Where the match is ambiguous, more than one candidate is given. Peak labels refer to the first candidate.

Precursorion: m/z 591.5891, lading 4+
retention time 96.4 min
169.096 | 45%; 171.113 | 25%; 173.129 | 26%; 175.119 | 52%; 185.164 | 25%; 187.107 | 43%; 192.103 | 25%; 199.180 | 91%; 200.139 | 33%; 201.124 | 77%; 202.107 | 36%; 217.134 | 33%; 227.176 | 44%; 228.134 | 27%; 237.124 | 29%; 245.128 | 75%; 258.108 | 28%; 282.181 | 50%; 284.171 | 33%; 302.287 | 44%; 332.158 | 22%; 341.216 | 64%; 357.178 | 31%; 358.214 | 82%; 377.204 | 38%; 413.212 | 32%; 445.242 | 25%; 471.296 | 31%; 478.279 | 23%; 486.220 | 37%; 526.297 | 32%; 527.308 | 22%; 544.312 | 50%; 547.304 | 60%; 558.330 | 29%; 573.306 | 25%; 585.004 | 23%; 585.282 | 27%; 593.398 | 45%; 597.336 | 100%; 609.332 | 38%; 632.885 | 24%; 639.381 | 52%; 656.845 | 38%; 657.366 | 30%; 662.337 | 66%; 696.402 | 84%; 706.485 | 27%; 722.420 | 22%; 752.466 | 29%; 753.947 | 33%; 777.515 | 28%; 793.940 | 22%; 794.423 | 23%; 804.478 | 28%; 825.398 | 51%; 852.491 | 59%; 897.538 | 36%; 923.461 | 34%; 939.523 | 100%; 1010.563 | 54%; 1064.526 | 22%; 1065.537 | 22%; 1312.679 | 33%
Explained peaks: 284.171 is y2; 413.212 is y3; 526.297 is y4; 597.336 is y5; 696.402 is y6; 852.491 is y8; 939.523 is y9; 1010.563 is y10; 1312.679 is y13; 656.845 is y13++; 187.107 is b2; 544.312 is b5; 547.304 is y11-H2O++; 169.096 is b2-H2O; 639.381 is b6-H2O; 282.181 is internal IPA; 332.158 is internal SPF; 358.214 is internal PFL; 445.242 is internal SPFL; 471.296 is internal PFLI
Suggested sequence: VSPFLIPALISNTASGVVAIEHK, high, 99%
Share of listed intensity explained: 40%
Bond coverage: 11 of 22
Protein: Nodulation protein E (KAS, D8LRQ2)
Location: 197-219
Organism: Ectocarpus siliculosus

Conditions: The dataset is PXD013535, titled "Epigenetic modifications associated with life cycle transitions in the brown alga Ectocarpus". Sample origin: Ectocarpus siliculosus. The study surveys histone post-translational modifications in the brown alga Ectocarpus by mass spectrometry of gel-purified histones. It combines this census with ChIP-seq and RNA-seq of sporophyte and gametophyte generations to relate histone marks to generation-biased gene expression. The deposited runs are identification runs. Sample conditions: strain: Ec32; material: histones from isolated nuclei; extract: acid-extracted histones, SDS-PAGE gel band, protease digest. Enzyme: trypsin. Instrument: Q Exactive HF-X; fragmentation: HCD.